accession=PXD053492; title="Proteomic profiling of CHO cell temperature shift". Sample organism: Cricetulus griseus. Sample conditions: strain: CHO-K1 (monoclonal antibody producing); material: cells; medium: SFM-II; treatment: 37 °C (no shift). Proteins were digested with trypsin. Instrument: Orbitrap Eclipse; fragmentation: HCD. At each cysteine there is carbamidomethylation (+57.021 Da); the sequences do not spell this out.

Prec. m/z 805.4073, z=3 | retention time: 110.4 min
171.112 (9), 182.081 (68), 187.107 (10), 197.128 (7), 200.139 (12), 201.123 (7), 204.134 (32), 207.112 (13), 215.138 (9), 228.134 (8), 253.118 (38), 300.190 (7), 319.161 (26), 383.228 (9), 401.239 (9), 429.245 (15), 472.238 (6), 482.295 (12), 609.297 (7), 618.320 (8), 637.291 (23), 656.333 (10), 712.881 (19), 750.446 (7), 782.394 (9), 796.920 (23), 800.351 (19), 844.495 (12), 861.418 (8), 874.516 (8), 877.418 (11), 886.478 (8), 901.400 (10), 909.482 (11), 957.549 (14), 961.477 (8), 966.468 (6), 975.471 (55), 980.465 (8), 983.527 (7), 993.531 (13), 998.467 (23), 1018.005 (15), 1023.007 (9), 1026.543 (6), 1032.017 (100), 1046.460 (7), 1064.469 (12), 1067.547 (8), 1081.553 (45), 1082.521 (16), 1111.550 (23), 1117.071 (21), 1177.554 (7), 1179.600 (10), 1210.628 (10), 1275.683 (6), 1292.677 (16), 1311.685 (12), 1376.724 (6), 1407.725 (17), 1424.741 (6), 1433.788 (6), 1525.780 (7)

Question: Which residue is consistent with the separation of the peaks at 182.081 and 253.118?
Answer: Between the peaks lies a gap of 71.037, matching alanine (A), for which the residue mass is 71.037.

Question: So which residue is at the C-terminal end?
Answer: Y (tyrosine).

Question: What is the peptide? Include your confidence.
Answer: AADELHYTYLDTFGRPVIVAY (confidence 99%)

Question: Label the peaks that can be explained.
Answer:
y1+	182.081
y2+	253.118
y8+	874.516
b6+	637.291
b7+	800.351
b8+	901.400
b9+	1064.469
b10+	1177.554
b15++	877.418
b17++	975.471
b18++	1032.017
b19++	1081.553
b20++	1117.071
y8-NH3++	429.245
b9-H2O+	1046.460
b17-H2O++	966.468
b18-H2O++	1023.007
a6+	609.297
int. VA	171.112
int. PV	197.128

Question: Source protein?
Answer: Dolichyl-diphosphooligosaccharide--protein glycosyltransferase subunit 1 (Rpn1, G3HID0), residues 394 to 414.

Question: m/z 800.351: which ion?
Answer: m/z: 800.351 | Ion: b7+ | Description: the first 7 residues (AADELHY), charge 1+

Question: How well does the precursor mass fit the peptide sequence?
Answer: The m/z should be 805.4057 in theory, so the error is +1.9 ppm.